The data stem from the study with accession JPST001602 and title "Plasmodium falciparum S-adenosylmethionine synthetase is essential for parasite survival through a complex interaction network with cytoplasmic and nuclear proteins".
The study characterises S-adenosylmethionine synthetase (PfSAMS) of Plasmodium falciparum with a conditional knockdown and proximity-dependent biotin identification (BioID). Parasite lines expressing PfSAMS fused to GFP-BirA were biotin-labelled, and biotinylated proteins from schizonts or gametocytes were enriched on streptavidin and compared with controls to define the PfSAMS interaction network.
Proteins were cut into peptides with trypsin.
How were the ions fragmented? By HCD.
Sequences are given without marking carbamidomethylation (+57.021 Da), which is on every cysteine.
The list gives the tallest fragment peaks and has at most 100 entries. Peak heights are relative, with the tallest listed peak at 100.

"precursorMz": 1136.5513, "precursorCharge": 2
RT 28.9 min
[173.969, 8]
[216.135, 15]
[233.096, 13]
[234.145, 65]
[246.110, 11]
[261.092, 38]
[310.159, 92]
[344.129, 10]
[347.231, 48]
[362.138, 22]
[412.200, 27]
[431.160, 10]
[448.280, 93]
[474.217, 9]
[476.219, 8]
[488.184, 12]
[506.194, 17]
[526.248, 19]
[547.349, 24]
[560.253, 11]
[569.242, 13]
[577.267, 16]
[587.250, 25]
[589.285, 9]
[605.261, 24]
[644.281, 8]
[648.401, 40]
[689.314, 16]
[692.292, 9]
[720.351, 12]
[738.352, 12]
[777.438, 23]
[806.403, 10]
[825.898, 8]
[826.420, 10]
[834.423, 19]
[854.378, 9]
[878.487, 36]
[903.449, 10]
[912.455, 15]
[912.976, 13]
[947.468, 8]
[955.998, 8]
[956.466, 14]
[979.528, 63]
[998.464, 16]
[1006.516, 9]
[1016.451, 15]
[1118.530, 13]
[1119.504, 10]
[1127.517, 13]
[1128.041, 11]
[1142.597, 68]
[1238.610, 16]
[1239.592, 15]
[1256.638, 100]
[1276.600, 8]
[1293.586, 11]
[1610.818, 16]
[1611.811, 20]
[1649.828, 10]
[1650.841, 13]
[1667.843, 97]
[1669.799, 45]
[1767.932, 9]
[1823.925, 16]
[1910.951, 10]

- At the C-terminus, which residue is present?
  K, lysine.

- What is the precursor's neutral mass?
  2271.088 Da, where the mass equals 2 times (m/z − 1.00728).

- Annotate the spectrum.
  234.145: y2 +SK, 347.231: y3 +L, 448.280: y4 +T, 547.349: y5 +V, 648.401: y6 +T, 777.438: y7 +E, 878.487: y8 +T, 979.528: y9 +T, 1142.597: y10 +Y, 1256.638: y11 +N, 1610.818: y12 +K(+226.08), 1667.843: y13 +G, 834.423: y13^2+, 1823.925: y15 +GV, 912.455: y15^2+, 1910.951: y16 +S, 955.998: y16^2+, 1006.516: y17^2+ +T, 261.092: b2 +ME, 362.138: b3 +T, 506.194: b5 +SG, 605.261: b6 +V, 1016.451: b8 +GK(+226.08), 1293.586: b10 +NY, 216.135: y2-18, 1649.828: y13-18, 825.898: y13-17^2+, 903.449: y15-18^2+, 947.468: y16-17^2+, 344.129: b3-18, 431.160: b4-18, 488.184: b5-18, 587.250: b6-18, 644.281: b7-18, 854.378: b14-18^2+, 233.096: a2, 577.267: a6, 1128.041: p-17^2+, 246.110: TSG internal, 412.200: GK(+226.08) internal, 526.248: GK(+226.08)N internal, 689.314: GK(+226.08)NY internal, 1611.811: y12 isotope, 1650.841: y13-18 isotope

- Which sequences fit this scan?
  METSGVGK(+226.08)NYTTETVTLSK (very likely)